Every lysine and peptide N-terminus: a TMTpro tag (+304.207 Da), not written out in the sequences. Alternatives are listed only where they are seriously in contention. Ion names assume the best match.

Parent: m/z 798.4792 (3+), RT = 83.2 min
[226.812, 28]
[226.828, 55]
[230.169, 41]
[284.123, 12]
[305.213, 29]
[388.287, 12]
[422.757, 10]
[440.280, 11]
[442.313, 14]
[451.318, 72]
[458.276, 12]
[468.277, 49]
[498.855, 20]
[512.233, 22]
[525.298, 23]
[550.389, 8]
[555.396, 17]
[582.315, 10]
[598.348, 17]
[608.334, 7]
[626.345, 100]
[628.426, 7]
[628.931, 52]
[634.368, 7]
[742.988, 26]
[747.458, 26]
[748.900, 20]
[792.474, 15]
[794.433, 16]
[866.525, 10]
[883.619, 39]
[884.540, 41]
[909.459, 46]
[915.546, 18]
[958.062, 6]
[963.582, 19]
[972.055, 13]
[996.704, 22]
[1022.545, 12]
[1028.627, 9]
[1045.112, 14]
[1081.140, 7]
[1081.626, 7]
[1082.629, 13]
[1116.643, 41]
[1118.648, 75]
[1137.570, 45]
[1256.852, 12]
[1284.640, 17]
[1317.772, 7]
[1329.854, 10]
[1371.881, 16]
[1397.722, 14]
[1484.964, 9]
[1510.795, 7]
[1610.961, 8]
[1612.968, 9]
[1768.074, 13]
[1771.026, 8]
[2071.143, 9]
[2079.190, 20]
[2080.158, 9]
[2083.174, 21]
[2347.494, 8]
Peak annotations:
451.318: y1
883.619: y2
442.313: y2++
996.704: y3
498.855: y3++
555.396: y4++
1256.852: y5
628.931: y5++
1371.881: y6
1484.964: y7
742.988: y7++
1768.074: y10
884.540: y10++
963.582: y12++
468.277: b1
525.298: b2
626.345: b3
794.433: b5
909.459: b6
1022.545: b7
1137.570: b8
1284.640: b9
1397.722: b10
1510.795: b11
972.055: b12++
608.334: b3-H2O
440.280: a1
598.348: a3
792.474: precursor-H2O+++
284.123: PAD internal
512.233: PADID internal
305.213: whole tag
Interpretation: YGTPADIDFLIKK [99%]
Modified residues: only the fixed ones; Elemental formula: C94[13C]21H184N18[15N]6O29; Share of listed intensity explained: 60%; Cleavages seen: 11 of 12; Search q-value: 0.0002; From protein: Uncharacterized protein (Bd3460, Q6MHS9); Precursor neutral mass: 2392.416 Da; Order not shown by the fragments: P4-A5

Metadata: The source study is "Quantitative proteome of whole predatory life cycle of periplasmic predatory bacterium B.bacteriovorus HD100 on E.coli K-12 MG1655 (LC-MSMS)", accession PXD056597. The sample was taken from Bdellovibrio bacteriovorus HD100. The sample: strain: HD100 and K-12 MG1655; material: cell pellet; genotype: wild type; medium: Ca/HEPES buffer. Proteolytic enzyme: trypsin. Tandem mass spectra were obtained on Orbitrap Fusion Lumos.